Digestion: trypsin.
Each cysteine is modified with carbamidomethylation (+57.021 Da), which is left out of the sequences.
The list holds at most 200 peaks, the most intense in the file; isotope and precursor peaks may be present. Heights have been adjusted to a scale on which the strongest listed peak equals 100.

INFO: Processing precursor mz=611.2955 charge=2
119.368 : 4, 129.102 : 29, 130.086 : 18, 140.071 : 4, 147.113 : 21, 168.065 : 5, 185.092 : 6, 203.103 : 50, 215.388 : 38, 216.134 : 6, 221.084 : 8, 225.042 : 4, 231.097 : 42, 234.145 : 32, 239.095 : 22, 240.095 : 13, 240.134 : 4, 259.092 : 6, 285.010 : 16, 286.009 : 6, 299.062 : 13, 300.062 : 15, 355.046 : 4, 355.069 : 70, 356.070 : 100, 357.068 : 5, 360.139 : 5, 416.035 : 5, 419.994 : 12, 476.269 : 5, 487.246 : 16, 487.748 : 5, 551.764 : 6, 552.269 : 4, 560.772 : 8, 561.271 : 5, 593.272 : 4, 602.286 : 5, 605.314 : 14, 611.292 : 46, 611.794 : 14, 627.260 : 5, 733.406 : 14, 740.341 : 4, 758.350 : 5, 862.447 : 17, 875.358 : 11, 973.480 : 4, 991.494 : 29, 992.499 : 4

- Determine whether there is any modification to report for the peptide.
  No modifications to list.

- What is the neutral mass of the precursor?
  1220.576 Da [(m/z − 1.00728) × 2].

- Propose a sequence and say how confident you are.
  TEEEKEEISK
Match probability: 0.99

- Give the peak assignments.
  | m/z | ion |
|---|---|
| 129.102 | y1-H2O |
| 130.086 | y1-NH3 |
| 147.113 | y1 |
| 203.103 | a2 |
| 216.134 | y2-H2O |
| 231.097 | b2 |
| 234.145 | y2 |
| 259.092 | int(EE) |
| 360.139 | b3 |
| 476.269 | y4 |
| 487.246 | y8-H2O^2 |
| 487.748 | y8-H2O^2+i |
| 551.764 | y9-H2O^2 |
| 552.269 | y9-H2O^2+i |
| 560.772 | y9^2 |
| 561.271 | y9^2+i |
| 602.286 | p-H2O^2 |
| 605.314 | y5 |
| 611.292 | p^2 |
| 611.794 | p^2+i |
| 733.406 | y6 |
| 862.447 | y7 |
| 875.358 | b7 |
| 973.480 | y8-H2O |
| 991.494 | y8 |
| 992.499 | y8+i |

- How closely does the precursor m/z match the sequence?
  With a calculated m/z of 611.2959, the error comes to -0.6 ppm.

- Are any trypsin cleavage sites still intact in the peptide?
  1, located after K5.